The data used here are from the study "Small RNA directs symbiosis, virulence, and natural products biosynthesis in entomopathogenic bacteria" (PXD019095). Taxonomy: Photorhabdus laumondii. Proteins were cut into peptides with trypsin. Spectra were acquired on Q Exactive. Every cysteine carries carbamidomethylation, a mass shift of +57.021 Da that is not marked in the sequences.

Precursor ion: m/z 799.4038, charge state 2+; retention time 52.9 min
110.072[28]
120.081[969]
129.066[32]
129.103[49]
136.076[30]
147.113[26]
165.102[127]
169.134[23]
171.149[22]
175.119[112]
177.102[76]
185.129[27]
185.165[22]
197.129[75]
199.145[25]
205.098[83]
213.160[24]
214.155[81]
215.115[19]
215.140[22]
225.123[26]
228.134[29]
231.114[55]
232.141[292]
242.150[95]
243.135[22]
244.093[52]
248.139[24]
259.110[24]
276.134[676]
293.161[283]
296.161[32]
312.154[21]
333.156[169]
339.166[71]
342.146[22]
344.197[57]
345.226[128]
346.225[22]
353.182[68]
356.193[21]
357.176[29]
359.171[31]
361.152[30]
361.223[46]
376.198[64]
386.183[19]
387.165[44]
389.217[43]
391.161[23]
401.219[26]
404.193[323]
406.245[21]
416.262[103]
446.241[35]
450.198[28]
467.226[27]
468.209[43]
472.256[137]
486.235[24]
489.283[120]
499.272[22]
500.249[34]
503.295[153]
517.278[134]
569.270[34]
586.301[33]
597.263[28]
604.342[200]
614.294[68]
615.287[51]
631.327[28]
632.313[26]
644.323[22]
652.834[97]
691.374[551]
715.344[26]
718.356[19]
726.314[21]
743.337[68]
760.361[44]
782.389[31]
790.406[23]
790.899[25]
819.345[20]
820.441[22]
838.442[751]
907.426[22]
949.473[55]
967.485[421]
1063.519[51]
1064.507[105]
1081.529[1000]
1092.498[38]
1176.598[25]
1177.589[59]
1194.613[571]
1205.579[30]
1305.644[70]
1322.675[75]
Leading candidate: AGFQLNEFSTSALGR
Confidence in the match: confident, 99%
Modifications: none
Formula: C70H108N20O23
Explained intensity: 82%
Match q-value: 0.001
From protein: Long-chain fatty acid transport protein (fadL, A0A6L9JTP2)
Residues: 26-40
Observed mass: 1596.793 Da
Order taken from the database: A1-G2
Peak assignments: y1 at 175.119; y2 at 232.141; y3 at 345.226; y4 at 416.262; y5 at 503.295; y6 at 604.342; y7 at 691.374; y8 at 838.442; y9 at 967.485; y10 at 1081.529; y11 at 1194.613; y12 at 1322.675; b2 at 129.066; b3 at 276.134; b4 at 404.193; b5 at 517.278; b6 at 631.327; b7 at 760.361; b8 at 907.426; y2-NH3 at 215.115; y9-H2O at 949.473; y10-H2O at 1063.519; y10-NH3 at 1064.507; y11-H2O at 1176.598; y11-NH3 at 1177.589; y12-NH3 at 1305.644; y12-H2O^2 at 652.834; b4-H2O at 386.183; b4-NH3 at 387.165; b5-H2O at 499.272; b5-NH3 at 500.249; b6-NH3 at 614.294; b7-NH3 at 743.337; a3 at 248.139; a4 at 376.198; a5 at 489.283; int(GF-CO) at 177.102; int(AL) at 185.129; int(GF) at 205.098; int(QL-CO) at 214.155; int(LN) at 228.134; int(QL) at 242.150; int(NE) at 244.093; int(GFQ) at 333.156; int(LNE-H2O) at 339.166; int(QLN) at 356.193; int(LNE) at 357.176; int(FQL) at 389.217; int(NEF) at 391.161; int(GFQL) at 446.241; immonium F at 120.081; y3 M+1 at 346.225; b6-NH3 M+1 at 615.287